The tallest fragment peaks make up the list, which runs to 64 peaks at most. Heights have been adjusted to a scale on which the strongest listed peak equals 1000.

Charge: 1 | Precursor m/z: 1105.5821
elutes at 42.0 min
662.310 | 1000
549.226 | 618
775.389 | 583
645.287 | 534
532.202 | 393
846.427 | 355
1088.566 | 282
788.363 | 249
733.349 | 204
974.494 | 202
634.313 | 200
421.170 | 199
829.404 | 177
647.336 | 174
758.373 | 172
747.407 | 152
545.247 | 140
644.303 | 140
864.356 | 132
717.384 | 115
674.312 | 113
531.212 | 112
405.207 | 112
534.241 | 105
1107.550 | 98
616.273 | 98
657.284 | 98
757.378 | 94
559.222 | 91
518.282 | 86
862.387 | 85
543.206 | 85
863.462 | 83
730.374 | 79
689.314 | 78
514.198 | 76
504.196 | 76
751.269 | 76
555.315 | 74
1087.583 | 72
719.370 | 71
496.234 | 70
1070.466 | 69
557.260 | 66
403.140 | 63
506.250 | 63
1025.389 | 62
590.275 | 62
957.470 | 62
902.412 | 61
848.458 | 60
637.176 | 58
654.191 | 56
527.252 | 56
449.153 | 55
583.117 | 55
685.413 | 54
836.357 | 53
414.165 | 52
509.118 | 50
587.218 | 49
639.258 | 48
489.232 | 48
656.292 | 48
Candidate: QEYQIIAQI
Probability correct: 0.99
Alternatives: n/a
Modifications: none | Calculated monoisotopic mass: 1104.5815 Da | Precursor error: -6.1 ppm | Intensity explained: 61% | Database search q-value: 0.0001 | Measured neutral mass: 1104.575 Da | Residues whose order the peaks leave open: Q1-E2
Identified fragments:
int(YQI): 405.21
b3: 421.17
b4-H2O: 531.21
b4-NH3: 532.20
b4: 549.23
a5: 634.31
b5-H2O: 644.30
b5-NH3: 645.29
b5: 662.31
y6: 685.41
a6: 747.41
b6-H2O: 757.38
b6-NH3: 758.37
b6: 775.39
b7-NH3: 829.40
b7: 846.43
y7: 848.46
b8-NH3: 957.47
b8: 974.49
p-H2O: 1087.58
p-NH3: 1088.57

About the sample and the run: organism=Homo sapiens. Recorded for this sample: material: pleural effusion cells; clinical group: epithelioid malignant pleural mesothelioma; extract: HLA class I peptides (W6/32 immunoprecipitation). Data were acquired on peptides that had not been treated with a protease. Spectra were acquired on Bruker Daltonics timsTOF series.